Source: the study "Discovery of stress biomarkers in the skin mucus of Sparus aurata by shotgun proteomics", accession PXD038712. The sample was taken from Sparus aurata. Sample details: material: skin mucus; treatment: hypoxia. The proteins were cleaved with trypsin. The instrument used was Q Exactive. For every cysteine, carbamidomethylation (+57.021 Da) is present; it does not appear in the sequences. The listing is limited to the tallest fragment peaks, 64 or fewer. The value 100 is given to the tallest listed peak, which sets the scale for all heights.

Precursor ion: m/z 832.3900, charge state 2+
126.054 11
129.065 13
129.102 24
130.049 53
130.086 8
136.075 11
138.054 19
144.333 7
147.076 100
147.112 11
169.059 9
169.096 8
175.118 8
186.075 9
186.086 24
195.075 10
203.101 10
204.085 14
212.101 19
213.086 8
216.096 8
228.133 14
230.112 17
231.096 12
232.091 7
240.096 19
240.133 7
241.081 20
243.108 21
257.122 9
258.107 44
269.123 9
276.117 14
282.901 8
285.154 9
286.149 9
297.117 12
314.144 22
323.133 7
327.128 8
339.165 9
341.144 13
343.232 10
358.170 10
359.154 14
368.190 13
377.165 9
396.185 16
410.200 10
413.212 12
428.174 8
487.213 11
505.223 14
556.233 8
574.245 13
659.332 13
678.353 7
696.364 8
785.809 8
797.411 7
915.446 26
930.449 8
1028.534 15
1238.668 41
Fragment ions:
129.07 y1-H2O
130.05 y1-NH3
147.08 y1
169.06 b2-NH3
186.09 b2
203.10 int(TE-CO)
212.10 int(TQ-H2O)
213.09 int(TE-H2O)
228.13 int(GAV)
230.11 int(TQ)
231.10 int(TE)
243.11 b3
257.12 int(QQ)
258.11 y2-H2O
276.12 y2
286.15 a4
297.12 b4-NH3
314.14 b4
358.17 int(TQQ)
359.15 y3-H2O
377.17 y3
396.19 b5-NH3
413.21 b5
487.21 y4-H2O
505.22 y4
696.36 b8-H2O
797.41 b9-H2O
930.45 b10
Rank 1: GQGAVSTITDTQQTEQ
Probability correct: 99%
Mods: none
Error: -2.5 ppm
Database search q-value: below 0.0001
Source protein: Protein SEC13 homolog (SEC13, A0A671U550)
Position in protein: 305-320
Protein's organism: Sparus aurata
Order not shown by the fragments: G1-Q2, S6-D10, T11-Q12